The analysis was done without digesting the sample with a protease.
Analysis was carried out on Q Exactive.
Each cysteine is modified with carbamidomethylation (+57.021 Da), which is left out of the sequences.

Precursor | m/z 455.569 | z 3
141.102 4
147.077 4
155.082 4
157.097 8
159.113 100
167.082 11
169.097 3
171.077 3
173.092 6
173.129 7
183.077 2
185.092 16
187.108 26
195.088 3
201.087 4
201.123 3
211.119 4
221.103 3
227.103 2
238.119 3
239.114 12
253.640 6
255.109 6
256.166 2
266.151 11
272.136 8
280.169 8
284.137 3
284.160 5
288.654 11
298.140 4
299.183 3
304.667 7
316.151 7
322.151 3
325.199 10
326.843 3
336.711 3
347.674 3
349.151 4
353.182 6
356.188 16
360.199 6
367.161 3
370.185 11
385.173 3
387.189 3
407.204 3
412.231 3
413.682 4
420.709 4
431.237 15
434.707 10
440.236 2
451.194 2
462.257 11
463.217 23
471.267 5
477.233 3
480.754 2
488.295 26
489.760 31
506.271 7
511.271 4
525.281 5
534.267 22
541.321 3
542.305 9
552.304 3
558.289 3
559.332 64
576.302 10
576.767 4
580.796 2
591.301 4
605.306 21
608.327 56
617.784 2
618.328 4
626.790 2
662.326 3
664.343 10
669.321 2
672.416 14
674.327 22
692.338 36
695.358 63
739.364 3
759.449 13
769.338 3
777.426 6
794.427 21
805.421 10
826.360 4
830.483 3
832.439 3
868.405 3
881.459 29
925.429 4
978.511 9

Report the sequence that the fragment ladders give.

The 3+ precursor at m/z 455.569 corresponds to a neutral mass of 1363.685 Da.

y ions read from the C-terminal end; the starting point is water plus a proton (19.018):
y1 147.077: +128.059 = Q
y2 284.137: +137.060 = H
y3 440.236: +156.099 = R
y4 511.271: +71.035 = A
y5 608.327: +97.056 = P
y6 695.358: +87.031 = S
y7 794.427: +99.069 = V
y8 881.459: +87.032 = S
y9 978.511: +97.052 = P
MH+ - last y ion: 386.18 = an open gap

From a start of one proton (1.007), the b ions read from the N-terminal end:
b2 187.108: +186.101 = a gap, perhaps S + V
b3 316.151: +129.043 = E
b4 387.189: +71.038 = A

Result: [gap 186.101]EAPSVSPARHQ, incomplete where a mass is shown.

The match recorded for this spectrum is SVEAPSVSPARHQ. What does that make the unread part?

The gap of 186.101 is SV, calculated 186.100.
The peptide's calculated mass is 1363.684 Da.

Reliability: confident, 99%
Peaks accounted for: y1 at 147.077; a2 at 159.113; b2-18 at 169.097; b2 at 187.108; internal-PSV-18 at 266.151; y2 at 284.137; internal-PSV at 284.160; b3-18 at 298.140; y5^2 at 304.667; b3 at 316.151; internal-PAR at 325.199; internal-EAPS at 385.173; b4 at 387.189; internal-SPAR at 412.231; y3 at 440.236; internal-PARH at 462.257; y9-18^2 at 480.754; y9^2 at 489.760; y4 at 511.271; y10^2 at 525.281; y11-18^2 at 580.796; y5-17 at 591.301; y5 at 608.327; y6 at 695.358; b8-18 at 739.364; y7 at 794.427; y8 at 881.459; y9 at 978.511